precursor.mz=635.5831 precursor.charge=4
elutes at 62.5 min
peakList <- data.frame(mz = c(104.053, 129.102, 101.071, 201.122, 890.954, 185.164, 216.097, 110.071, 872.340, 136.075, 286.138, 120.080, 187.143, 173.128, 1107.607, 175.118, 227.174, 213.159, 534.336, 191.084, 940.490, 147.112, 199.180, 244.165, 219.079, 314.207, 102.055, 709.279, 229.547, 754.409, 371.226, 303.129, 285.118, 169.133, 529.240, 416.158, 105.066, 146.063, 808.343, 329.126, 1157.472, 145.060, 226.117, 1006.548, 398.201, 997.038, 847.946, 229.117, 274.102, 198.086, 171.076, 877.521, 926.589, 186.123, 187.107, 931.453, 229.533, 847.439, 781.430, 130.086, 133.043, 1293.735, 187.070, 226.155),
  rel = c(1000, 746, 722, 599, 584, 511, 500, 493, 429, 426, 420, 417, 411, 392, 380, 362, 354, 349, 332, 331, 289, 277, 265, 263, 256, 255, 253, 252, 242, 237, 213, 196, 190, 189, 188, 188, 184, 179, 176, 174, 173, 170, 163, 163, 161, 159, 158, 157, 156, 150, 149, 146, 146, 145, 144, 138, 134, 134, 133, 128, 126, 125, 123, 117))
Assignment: MSQSIIVSGESGAGKTENTKFVLR
Match probability: 0.90
Modified residues: none; Precursor error: -3.1 ppm; Bonds covered: 10 of 23; Species: Homo sapiens; Precursor neutral mass: 2538.303 Da; Order not fixed by the main ion series: M1-S2, Q3-I5, G9-E10, S11-K15, T16-E17, N18-K20, F21-L23
Labelled peaks: 175.118 = y1 | 534.336 = y4 | 877.521 = y7 | 1107.607 = y9 | 754.409 = y14^2 | 847.439 = y16^2 | 890.954 = y17^2 | 940.490 = y18^2 | 997.038 = y19^2 | 219.079 = b2 | 329.126 = b3-H2O | 416.158 = b4-H2O | 529.240 = b5-H2O | 191.084 = a2 | 198.086 = int SGA-H2O | 216.097 = int SGA | 274.102 = int SGE | 285.118 = int SQS-H2O | 303.129 = int SQS | 314.207 = int SII | 101.071 = immonium Q | 102.055 = immonium E | 104.053 = immonium M | 120.080 = immonium F | 847.946 = y16^2 isotope

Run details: The material is from Homo sapiens. The sample: strain: HEK293T; material: cells, streptavidin pull-down of biotinylated proteins; treatment: biotin; dose: 500 µM biotin; time: 3 h biotin labelling; medium: DMEM with 10% fetal bovine serum. Protease used: trypsin. The instrument in this experiment was LTQ Orbitrap Velos; ions were fragmented by HCD.